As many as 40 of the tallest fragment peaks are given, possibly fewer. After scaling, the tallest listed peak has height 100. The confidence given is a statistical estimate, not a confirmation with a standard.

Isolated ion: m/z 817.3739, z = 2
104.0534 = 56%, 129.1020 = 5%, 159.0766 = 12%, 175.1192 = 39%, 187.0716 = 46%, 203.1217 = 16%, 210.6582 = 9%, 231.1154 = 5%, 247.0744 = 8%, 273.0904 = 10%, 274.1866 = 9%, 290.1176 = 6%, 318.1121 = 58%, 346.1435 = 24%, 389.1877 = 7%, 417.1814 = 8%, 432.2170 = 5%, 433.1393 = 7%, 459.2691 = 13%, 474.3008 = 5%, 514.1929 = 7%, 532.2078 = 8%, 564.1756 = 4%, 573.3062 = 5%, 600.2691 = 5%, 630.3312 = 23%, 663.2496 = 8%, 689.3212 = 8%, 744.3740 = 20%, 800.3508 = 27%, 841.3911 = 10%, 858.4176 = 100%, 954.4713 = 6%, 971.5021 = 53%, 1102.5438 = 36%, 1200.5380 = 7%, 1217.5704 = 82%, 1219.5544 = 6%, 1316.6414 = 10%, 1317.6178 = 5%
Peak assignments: y8 at 858.4176, y11 at 1217.5704, b3 at 318.1121, imm. M at 104.0534, y9 at 971.5021, b2 at 187.0716, y1 at 175.1192, y10 at 1102.5438, internal MVD at 346.1435, y6 at 630.3312, y7 at 744.3740, internal MV-CO at 203.1217, y4 at 459.2691, a2 at 159.0766, y8-NH3 at 841.3911, y12 at 1316.6414, y2 at 274.1866, b4 at 417.1814, b5 at 532.2078, internal DM at 247.0744, b6 at 663.2496, y11-NH3 at 1200.5380, b5-H2O at 514.1929, a4 at 389.1877, y9-NH3 at 954.4713, a3 at 290.1176, y5 at 573.3062, internal MV at 231.1154
First choice: GEMVDMINNGNGQVR (99%)
Chemical formula: C64H108N22O24S2
Calculated monoisotopic mass: 1632.7348 Da
Precursor mass error: -1.0 ppm
Matched intensity: 88%
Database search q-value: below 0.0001
Precursor neutral mass: 1632.733 Da
Residues whose order the peaks leave open: G1-E2, G12-Q13

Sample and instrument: Species sampled: Bacillus subtilis subsp. subtilis str. 168. Recorded for this sample: strain: 168. Digestion enzyme: trypsin. The data come from Q Exactive.